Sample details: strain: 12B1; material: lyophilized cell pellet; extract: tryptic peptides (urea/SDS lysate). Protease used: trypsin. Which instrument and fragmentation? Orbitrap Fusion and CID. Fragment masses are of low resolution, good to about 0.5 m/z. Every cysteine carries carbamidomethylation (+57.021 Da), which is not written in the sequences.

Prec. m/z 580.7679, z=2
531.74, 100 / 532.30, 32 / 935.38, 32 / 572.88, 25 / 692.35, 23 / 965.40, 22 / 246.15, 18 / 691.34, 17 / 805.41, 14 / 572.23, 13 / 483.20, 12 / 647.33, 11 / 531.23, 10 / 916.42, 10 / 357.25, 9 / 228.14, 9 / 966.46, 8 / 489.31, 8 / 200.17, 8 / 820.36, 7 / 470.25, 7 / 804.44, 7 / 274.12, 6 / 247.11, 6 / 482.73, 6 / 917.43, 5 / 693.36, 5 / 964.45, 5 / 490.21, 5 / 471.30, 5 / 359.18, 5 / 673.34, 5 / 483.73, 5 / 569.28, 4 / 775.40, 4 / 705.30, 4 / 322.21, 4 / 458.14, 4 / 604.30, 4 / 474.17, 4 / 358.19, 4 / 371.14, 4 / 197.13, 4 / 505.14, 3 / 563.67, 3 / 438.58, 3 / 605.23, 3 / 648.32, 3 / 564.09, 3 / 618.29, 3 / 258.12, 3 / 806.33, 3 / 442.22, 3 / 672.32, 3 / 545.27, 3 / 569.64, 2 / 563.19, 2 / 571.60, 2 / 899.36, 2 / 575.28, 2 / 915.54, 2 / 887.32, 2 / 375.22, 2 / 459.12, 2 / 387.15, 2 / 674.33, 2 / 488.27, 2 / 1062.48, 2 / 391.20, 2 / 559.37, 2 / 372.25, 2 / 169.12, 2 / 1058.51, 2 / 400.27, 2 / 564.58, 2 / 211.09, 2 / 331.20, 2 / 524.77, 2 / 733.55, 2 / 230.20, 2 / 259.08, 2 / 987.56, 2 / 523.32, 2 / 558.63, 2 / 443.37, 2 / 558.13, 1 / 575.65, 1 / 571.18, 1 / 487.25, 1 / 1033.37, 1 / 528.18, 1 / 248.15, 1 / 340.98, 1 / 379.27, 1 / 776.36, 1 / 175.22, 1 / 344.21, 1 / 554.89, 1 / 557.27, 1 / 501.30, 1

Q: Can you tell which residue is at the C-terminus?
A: Residue: arginine (R).

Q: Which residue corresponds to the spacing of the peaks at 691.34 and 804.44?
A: The gap amounts to 113.10; the matching residue is leucine or isoleucine (L/I) at residue mass 113.08.

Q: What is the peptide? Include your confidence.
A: VPCLSDNEAR (very high)

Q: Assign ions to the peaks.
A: y2 at 246.15, y3 at 375.22, y4 at 489.31, y5 at 604.30, y6 at 691.34, y7 at 804.44, y8 at 964.45, y8^2 at 483.20, y9^2 at 531.23, b2 at 197.13, b3 at 357.25, b4 at 470.25, b6 at 672.32, b8 at 915.54, y2-H2O at 228.14, y6-H2O at 673.34, a4 at 442.22

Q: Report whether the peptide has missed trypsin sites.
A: No site was missed.